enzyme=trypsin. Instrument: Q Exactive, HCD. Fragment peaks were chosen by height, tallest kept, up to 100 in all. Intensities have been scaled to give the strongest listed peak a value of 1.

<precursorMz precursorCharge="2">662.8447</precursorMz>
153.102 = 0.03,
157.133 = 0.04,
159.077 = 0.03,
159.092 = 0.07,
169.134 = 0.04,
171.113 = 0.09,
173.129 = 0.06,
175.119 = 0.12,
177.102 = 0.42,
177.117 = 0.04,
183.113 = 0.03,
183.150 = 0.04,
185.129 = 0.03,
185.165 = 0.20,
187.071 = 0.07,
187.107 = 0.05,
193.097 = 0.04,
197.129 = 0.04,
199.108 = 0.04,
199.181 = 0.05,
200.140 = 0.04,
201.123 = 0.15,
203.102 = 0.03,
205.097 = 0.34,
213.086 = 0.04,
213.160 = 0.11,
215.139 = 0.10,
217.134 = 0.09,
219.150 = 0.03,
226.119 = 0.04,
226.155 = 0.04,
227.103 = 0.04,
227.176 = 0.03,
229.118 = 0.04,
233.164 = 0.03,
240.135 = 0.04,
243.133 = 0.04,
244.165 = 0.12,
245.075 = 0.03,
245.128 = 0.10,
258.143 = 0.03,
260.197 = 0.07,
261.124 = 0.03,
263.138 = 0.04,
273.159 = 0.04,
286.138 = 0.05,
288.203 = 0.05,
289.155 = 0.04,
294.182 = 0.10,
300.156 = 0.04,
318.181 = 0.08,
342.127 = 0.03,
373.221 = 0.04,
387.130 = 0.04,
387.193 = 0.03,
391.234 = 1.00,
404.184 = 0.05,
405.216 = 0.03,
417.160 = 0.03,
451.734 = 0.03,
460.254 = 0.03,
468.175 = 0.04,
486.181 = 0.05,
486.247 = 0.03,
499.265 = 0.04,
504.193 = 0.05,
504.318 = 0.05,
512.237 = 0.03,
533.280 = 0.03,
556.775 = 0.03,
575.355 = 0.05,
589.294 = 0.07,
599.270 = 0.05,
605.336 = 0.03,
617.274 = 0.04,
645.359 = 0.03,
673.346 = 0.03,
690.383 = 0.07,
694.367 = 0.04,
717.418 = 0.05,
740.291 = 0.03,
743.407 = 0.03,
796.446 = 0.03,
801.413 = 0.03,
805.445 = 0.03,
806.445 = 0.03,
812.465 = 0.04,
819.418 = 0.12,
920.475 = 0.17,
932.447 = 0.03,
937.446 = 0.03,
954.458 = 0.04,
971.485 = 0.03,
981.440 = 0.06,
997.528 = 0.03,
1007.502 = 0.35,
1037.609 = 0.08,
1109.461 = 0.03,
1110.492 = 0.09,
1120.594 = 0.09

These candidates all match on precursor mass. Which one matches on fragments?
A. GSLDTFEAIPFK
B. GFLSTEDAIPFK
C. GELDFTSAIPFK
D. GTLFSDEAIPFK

B fits best. Matched b and y ions per candidate: 5 for A, 12 for B, 6 for C and 6 for D.

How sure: confident
Annotated peaks:
m/z 391.234: y3
m/z 177.102: a2
m/z 1007.502: y9
m/z 205.097: b2
m/z 920.475: y8
m/z 201.123: internal LS
m/z 819.418: y7
m/z 245.128: internal PF
m/z 294.182: y2
m/z 1120.594: y10
m/z 217.134: internal PF-CO
m/z 318.181: b3
m/z 690.383: y6
m/z 187.071: internal DA
m/z 173.129: internal LS-CO
m/z 575.355: y5
m/z 504.318: y4
m/z 157.133: internal AI-CO
m/z 300.156: internal DAI
m/z 373.221: y3-H2O
m/z 405.216: b4
m/z 801.413: y7-H2O
m/z 417.160: internal TEDA
m/z 185.129: internal AI
m/z 183.113: internal LS-H2O
m/z 159.077: internal DA-CO
m/z 451.734: y8-H2O++
m/z 245.075: internal ED